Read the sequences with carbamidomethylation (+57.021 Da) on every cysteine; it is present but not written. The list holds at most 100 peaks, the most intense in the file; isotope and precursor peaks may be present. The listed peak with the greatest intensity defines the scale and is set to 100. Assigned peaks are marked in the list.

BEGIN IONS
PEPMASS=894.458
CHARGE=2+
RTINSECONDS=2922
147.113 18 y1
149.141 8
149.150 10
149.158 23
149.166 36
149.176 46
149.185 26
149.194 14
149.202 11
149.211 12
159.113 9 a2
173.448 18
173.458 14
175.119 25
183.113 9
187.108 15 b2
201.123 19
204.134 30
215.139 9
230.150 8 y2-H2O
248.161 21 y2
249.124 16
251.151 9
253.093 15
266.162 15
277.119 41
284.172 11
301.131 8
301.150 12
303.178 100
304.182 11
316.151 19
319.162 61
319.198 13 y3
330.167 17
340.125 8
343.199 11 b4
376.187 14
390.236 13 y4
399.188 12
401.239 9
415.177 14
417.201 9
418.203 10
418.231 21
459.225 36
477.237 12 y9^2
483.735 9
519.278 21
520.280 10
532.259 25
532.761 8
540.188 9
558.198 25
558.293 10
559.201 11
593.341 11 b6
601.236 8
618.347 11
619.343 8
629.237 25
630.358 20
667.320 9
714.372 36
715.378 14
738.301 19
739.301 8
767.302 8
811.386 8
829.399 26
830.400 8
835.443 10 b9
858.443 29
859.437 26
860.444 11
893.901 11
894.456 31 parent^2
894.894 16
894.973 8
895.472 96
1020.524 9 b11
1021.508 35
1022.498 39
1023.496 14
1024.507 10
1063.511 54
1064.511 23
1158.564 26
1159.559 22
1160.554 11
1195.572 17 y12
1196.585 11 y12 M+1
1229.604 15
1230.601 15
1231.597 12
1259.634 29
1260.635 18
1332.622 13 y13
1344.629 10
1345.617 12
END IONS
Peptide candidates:
* SVVGLHGNAGQTNYAATK | very likely, 90%
Modifications: none
Formula: C76H122N24O26
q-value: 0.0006
Protein: 3-oxoacyl-[acyl-carrier-protein] reductase (fabG, D5RE93)
Position in protein: 138-155

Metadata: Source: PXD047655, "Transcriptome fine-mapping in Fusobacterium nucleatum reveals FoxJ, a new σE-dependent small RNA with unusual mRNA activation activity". The sample was sourced from Fusobacterium nucleatum subsp. nucleatum ATCC 23726. Sample conditions: strain: ATCC 23726; material: cells; genome: NZ_CP028109.1. Cleaved with trypsin. Mass spectrometer: Orbitrap Fusion. Fragmentation method: HCD.